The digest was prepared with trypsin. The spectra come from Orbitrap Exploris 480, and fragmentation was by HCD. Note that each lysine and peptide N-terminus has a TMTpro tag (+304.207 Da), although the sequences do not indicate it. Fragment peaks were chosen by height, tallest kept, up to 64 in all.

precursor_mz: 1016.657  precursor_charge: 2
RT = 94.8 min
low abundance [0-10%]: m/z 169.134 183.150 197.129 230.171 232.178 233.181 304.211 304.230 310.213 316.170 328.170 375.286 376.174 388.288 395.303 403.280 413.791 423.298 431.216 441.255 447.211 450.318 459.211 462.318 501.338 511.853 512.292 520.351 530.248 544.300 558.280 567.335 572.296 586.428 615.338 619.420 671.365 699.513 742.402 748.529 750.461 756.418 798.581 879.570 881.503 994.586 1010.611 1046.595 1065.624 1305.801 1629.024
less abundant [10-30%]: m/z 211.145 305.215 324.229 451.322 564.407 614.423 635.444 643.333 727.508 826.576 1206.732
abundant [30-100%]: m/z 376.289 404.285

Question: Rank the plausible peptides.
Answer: VPIIVPVMMLAIK (0.99)

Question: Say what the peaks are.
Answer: y1 at 451.32 | y2 at 564.41 | y3 at 635.44 | y4 at 748.53 | y5 at 879.57 | y6 at 1010.61 | y8 at 1206.73 | y9 at 1305.80 | y12 at 1629.02 | b1 at 404.29 | b2 at 501.34 | b3 at 614.42 | b4 at 727.51 | b5 at 826.58 | a1 at 376.29 | a3 at 586.43 | a4 at 699.51 | a5 at 798.58 | internal VP-CO at 169.13 | internal PI-CO at 183.15 | internal VP at 197.13 | internal PI at 211.15 | internal IVP at 310.21 | internal MLA at 316.17 | internal PII at 324.23 | internal PVM at 328.17 | internal MML at 376.17 | internal PIIV at 423.30 | internal MMLA at 447.21 | internal PVMM at 459.21 | internal PIIVP at 520.35 | internal PVMML at 572.30 | internal PIIVPV at 619.42 | internal PVMMLA at 643.33 | intact tag at 305.22

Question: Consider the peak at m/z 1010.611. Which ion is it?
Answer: The ion observed at m/z 1010.611 is y6. It represents the last 6 residues (MMLAIK), charge 1+.

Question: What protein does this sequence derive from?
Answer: AP-3 complex subunit beta-1 (Ap3b1, Q9Z1T1), residues 144 to 156.

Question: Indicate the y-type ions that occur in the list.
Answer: y1, y2, y3, y4, y5, y6, y8, y9 and y12.